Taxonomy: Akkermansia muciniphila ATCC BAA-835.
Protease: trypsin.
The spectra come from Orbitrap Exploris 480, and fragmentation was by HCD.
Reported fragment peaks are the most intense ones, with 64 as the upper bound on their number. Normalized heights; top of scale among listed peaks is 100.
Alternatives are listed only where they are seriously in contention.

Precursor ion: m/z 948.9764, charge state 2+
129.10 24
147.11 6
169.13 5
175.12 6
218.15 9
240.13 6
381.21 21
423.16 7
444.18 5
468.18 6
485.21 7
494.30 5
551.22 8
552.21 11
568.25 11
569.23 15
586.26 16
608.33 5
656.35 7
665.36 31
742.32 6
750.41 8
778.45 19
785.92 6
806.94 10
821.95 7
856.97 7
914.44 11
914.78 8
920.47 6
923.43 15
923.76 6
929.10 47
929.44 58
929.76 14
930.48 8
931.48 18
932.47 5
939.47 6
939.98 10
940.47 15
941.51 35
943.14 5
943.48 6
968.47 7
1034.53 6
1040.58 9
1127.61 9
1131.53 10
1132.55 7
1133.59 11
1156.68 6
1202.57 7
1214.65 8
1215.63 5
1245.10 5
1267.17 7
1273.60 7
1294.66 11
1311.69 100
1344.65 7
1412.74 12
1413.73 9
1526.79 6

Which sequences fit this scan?
AANGGNTPSSVYLGNIYAK
Confidence in the match: 0.95
Next best: AANGGNTPSSVYLGNLYAK [0.05]

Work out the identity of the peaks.
129.10	y1-H2O
147.11	y1
218.15	y2
381.21	y3
468.18	b6-NH3
485.21	b6
494.30	y4
568.25	b7-H2O
569.23	b7-NH3
586.26	b7
608.33	y5
656.35	y12^2
665.36	y6
778.45	y7
940.47	precursor-NH3^2
941.51	y8
1040.58	y9
1127.61	y10
1214.65	y11
1294.66	y12-NH3
1311.69	y12
1412.74	y13
1526.79	y14
Likely also present: KKVAAAVETSDKEAAAAAYNTFSSAVDK/3 at m/z 948.49, with y9 968.47, y10 1131.53, y11 1202.57, y12 1273.60, y13 1344.65